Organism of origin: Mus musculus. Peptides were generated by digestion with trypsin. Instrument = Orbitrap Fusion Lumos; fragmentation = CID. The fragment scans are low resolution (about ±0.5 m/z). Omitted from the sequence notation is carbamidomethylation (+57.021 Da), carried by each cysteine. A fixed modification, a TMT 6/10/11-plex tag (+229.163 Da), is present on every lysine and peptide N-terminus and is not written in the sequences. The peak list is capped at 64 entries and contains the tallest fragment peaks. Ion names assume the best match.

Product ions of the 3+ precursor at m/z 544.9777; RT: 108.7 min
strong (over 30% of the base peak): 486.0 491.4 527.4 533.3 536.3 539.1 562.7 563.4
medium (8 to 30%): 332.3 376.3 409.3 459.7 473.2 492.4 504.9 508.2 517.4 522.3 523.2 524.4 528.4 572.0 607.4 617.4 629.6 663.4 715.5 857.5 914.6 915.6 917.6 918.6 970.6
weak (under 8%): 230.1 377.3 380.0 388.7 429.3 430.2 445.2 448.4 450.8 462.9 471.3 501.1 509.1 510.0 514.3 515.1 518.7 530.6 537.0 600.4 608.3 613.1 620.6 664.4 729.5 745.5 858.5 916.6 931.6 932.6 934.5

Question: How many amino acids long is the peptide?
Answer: Residues: 10.

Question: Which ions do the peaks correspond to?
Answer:
376.3	y1 +K
491.4	y2 +D
663.4	y4 +TA
332.3	y4++
517.4	y7++ +EQL
471.3	b2 +QL
600.4	b3 +E
729.5	b4 +E
857.5	b5 +Q
429.3	b5++
970.6	b6 +L
486.0	b6++
536.3	b7++ +T
572.0	b8++ +A
527.4	b7-H2O++
629.6	b9++ or y9-H2O++
539.1	prec-H2O+++
377.3	y1 iso1
492.4	y2 iso1
664.4	y4 iso1
858.5	b5 iso1

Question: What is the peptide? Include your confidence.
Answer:
1. QLEEQLTADK 99%

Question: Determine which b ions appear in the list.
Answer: b2, b3, b4, b5, b6, b7 and b8.

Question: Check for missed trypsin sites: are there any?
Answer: Zero missed sites.

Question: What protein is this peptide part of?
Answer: Squamous cell carcinoma antigen 2 (Scca2, Q9Z2G2), residues 254 to 263 (not unique: other genes encoding it, 1).